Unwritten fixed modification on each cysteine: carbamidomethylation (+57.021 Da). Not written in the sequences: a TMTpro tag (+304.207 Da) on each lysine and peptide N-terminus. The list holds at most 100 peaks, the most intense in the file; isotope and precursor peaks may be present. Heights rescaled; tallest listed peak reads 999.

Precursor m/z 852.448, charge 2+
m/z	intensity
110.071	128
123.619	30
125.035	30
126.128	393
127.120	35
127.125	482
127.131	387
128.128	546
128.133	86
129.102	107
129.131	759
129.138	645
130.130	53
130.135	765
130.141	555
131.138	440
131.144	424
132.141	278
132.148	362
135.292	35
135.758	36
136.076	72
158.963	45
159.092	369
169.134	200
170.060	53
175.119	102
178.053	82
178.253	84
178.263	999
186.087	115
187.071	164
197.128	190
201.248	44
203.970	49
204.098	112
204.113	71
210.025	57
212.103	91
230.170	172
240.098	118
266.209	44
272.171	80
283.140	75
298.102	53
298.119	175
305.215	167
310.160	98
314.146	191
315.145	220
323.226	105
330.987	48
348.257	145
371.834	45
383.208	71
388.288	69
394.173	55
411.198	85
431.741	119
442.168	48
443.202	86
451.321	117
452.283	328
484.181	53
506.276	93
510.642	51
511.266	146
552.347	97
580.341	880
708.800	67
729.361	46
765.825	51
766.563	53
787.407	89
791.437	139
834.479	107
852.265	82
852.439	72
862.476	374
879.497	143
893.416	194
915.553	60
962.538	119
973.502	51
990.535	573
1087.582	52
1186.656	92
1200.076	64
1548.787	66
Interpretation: FQPNAQPVWQQG
Chance of being right: 99%
Alternative assignments: none found
PTMs: only the fixed ones
Chemical formula: C72[13C]7H115N19[15N]2O21
Monoisotopic mass: 1702.8752 Da
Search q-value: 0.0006
Species: Mus musculus
Peak labels: 126.128 reporter ion, 127.120 reporter ion, 127.125 reporter ion, 127.131 reporter ion, 128.128 reporter ion, 128.133 reporter ion, 129.131 reporter ion, 129.138 reporter ion, 130.130 reporter ion, 130.135 reporter ion, 130.141 reporter ion, 131.138 reporter ion, 131.144 reporter ion, 132.141 reporter ion, 132.148 reporter ion, 159.092 imm. W, 186.087 y2-18, 187.071 y2-17, 204.098 y2, 283.140 internal-PNA, 305.215 cleaved tag, 314.146 y3-18, 383.208 internal-PVW, 411.198 internal-QPNA, 443.202 internal-WQQ, 452.283 b1, 511.266 internal-QPVW, 552.347 a2, 580.341 b2, 791.437 b4, 834.479 a5, 852.439 prec^2+, 862.476 b5, 962.538 a6, 973.502 b6-17, 990.535 b6, 1087.582 b7, 1186.656 b8

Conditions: Biological source: Mus musculus. Conditions of this sample: material: heart. Peptides were produced with trypsin as the protease. Instrument: Orbitrap Fusion Lumos; fragmentation: HCD.